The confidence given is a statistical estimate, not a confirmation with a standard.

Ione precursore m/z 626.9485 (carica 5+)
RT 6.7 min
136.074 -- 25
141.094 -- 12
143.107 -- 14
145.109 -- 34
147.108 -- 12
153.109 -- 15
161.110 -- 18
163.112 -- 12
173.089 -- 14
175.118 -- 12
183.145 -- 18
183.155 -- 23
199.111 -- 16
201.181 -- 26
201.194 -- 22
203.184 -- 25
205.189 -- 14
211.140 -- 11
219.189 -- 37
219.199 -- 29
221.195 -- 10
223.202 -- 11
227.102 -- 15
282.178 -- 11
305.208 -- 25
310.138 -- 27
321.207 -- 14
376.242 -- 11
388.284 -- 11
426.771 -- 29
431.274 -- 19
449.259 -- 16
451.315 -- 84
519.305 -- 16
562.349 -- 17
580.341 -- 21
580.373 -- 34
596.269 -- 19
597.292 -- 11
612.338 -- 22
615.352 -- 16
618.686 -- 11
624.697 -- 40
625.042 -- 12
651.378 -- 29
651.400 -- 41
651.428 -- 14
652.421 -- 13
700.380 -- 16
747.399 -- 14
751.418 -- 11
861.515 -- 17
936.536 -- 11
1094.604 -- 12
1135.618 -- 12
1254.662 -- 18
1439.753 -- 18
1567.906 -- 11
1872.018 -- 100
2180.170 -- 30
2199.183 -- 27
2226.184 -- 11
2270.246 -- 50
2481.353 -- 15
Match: (itraq8)-K(itraq8)DGGAGESEK(itraq8)PETAPIAEK(itraq8)
Reliability: near certain
PTMs: an iTRAQ 8-plex tag on the N-terminus, an iTRAQ 8-plex tag on K1, an iTRAQ 8-plex tag on K10 and an iTRAQ 8-plex tag on K19
Chemical formula: C108[13C]28H228N34[15N]4O44
Precursor mass error: -16.9 ppm
Bonds covered: 9 of 18
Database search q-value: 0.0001
Source protein: MBD domain-containing protein (Ahy_A01g001226, A0A445EME7)
Protein positions: 219-237
Residues the ladder does not order: K1-D2, G3-A5, G6-E7, S8-E9, P11-T13, P15-I16, A17-E18
Peak annotations: 282.18 (int API); 426.77 (b2++); 431.27 (y5++); 451.32 (y1); 519.31 (b5++); 562.35 (y2-H2O); 612.34 (b7++); 624.70 (b10+++); 651.40 (y3); 936.54 (b10++); 1135.62 (b14++); 1439.75 (b9); 2199.18 (b13); 2270.25 (b14)

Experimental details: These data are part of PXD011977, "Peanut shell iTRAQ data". The biological material was derived from Arachis hypogaea. Proteolysis was carried out with trypsin. MS used: TripleTOF 5600.